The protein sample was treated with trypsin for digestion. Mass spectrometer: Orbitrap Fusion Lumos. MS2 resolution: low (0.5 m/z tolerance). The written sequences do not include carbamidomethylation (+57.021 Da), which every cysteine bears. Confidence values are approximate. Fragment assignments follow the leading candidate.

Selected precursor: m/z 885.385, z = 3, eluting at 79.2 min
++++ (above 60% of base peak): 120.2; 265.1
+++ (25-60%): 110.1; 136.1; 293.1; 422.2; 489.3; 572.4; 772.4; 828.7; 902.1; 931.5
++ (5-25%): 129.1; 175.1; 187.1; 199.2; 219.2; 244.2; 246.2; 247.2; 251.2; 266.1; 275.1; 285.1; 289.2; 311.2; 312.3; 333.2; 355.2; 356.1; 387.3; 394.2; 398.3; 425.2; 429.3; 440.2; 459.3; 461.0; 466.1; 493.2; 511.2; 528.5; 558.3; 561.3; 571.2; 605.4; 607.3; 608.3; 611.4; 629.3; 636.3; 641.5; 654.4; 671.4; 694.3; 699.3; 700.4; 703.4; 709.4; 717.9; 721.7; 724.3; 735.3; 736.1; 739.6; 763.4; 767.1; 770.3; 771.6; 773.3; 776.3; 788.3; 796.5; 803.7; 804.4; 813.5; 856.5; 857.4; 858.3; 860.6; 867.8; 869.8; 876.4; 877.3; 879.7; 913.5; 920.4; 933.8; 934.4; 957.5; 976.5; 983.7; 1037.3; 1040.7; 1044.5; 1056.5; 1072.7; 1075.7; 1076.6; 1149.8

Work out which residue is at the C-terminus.
Residue: arginine (R).

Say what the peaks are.
ion	m/z
y1	175.1
y2	289.2
y4	489.3
y5	636.3
y7	920.4
y12++	735.3
y14++	860.6
y17++	1072.7
b2	293.1
b3	440.2
b4	511.2
b6	788.3
b2-H2O	275.1
b3-H2O	422.2
b4-H2O	493.2
b5-H2O	607.3
b6-H2O	770.3
a2	265.1
imm(H)	110.1
imm(F)	120.2
imm(Y)	136.1

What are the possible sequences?
EYFANYFLHM[+15.9949]SDVTFHM[+15.9949]AENR
Assignment confidence: 0.99

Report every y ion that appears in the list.
y1, y2, y4, y5, y7, y12, y14 and y17.

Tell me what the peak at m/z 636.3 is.
That's y5 at m/z 636.3, in other words the last 5 residues (MAENR), charge 1+.

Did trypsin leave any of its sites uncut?
None present.

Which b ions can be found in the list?
b2, b3, b4 and b6.